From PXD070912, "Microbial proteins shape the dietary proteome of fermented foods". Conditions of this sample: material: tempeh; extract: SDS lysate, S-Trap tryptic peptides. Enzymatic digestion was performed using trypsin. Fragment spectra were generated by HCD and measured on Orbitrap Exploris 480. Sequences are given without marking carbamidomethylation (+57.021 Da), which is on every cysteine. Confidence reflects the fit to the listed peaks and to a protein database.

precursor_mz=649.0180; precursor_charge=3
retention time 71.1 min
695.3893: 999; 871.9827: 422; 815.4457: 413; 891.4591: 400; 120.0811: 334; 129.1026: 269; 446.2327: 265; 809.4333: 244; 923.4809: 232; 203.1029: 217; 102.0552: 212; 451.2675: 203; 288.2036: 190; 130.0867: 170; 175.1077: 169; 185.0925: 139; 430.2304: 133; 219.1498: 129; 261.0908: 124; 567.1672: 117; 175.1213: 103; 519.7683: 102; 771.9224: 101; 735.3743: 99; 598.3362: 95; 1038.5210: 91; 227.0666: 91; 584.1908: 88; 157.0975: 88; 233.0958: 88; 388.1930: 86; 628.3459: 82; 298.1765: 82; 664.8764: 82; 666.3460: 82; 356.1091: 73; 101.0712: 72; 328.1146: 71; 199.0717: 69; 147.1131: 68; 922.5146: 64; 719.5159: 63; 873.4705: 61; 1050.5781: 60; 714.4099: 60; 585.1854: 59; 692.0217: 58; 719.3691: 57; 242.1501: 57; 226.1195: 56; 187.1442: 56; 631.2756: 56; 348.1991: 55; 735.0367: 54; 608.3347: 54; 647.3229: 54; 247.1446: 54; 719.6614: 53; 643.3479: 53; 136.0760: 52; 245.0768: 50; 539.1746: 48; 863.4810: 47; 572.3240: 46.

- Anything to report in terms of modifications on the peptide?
  No, none.

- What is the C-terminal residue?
  Residue: lysine (K).

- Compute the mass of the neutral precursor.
  1944.032 Da, found by subtracting 1.00728 from the m/z and multiplying the difference by 3.

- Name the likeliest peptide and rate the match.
  TTLSDVLTDAKEKLPADK (0.99)

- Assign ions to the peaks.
  E immonium: 102.06
y1-H2O: 129.10
y1-NH3: 130.09
y1: 147.11
a2: 175.11
b2-H2O: 185.09
b2: 203.10
b3-H2O: 298.18
y4: 430.23
y11^2: 608.33
precursor-NH3^3: 643.35
y12^2: 664.88
y13^2: 714.41
y14^2: 771.92
y15^2: 815.45
y16^2: 871.98
b17-NH3^2: 891.46
y17^2: 922.51
Likely co-fragmented peptide: EDENNPFYLR, 2+, precursor 648.80. Ions: y1 175.12, b2 245.08, y2 288.20, y3 451.27, y4 598.34, y5 695.39, y6 809.43, y7 923.48